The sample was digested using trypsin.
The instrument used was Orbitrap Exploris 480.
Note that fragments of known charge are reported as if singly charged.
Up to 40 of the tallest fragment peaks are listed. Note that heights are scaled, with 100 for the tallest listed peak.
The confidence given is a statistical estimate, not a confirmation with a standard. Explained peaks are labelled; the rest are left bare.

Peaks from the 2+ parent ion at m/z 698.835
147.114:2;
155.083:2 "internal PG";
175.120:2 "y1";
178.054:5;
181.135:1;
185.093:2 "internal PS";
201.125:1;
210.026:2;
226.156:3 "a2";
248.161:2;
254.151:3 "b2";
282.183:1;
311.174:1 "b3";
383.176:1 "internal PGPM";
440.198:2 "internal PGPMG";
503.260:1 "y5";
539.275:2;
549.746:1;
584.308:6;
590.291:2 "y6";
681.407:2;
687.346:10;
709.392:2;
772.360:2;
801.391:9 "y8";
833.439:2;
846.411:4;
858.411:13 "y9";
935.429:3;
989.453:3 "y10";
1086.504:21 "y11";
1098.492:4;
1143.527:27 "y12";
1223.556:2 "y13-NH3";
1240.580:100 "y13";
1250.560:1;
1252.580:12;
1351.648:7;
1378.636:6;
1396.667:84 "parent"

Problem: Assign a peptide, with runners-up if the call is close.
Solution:
#1 [Carbamidomethyl]-VPGPMGPNSGPSSR: good, 90%

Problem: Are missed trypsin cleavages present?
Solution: Zero.

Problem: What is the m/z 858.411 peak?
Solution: The signal at m/z 858.411 corresponds to y9, namely the last 9 residues (GPNSGPSSR), charge 1+.